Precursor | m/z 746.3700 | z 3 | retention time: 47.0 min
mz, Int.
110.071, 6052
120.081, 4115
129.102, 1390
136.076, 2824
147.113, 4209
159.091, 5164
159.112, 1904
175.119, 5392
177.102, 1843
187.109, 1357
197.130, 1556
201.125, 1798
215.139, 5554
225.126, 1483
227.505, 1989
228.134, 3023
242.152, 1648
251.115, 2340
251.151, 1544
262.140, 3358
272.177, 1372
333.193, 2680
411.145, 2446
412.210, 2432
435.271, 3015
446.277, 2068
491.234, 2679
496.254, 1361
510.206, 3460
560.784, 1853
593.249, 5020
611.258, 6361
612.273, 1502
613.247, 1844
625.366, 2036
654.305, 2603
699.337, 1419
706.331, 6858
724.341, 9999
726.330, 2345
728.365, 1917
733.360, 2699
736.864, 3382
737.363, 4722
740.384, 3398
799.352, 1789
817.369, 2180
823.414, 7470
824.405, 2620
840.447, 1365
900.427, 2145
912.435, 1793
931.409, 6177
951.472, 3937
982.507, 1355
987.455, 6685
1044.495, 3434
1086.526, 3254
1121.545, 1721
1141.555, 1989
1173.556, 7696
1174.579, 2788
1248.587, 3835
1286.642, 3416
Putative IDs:
  [Acetyl]-AHC[Carbamidomethyl]VTLVQLSVSC[Carbamidomethyl]DHLIDK, probability 99%
Modifications: acetylation on the N-terminus, carbamidomethylation on C3 and carbamidomethylation on C13 | Formula: C95H157N27O31S2 | Monoisotopic mass: 2236.0980 Da | Mass error: -4.4 ppm | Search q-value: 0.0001 | Organism: Bos taurus
Marked peaks: 147.113 = y1, 262.140 = y2, 625.366 = y5, 740.384 = y6, 900.427 = y7, 987.455 = y8, 1086.526 = y9, 1173.556 = y10, 1286.642 = y11, 251.115 = b2, 411.145 = b3, 510.206 = b4, 611.258 = b5, 724.341 = b6, 823.414 = b7, 412.210 = b7^2+, 951.472 = b8, 129.102 = y1-H2O, 699.337 = y12-NH3^2+, 593.249 = b5-H2O, 706.331 = b6-H2O, 159.112 = internal SV-CO, 187.109 = internal SV, 197.130 = internal TL-H2O, 201.125 = internal VT, 215.139 = internal TL, 228.134 = internal VQ, 242.152 = internal QL, 251.151 = internal HL, 110.071 = immonium H

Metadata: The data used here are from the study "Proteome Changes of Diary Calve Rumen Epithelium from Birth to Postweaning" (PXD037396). Species of origin: Bos taurus. Sample details: strain: Holstein; material: rumen epithelium. Enzyme: trypsin. For these measurements the instrument was Q Exactive HF and fragmentation was done by HCD.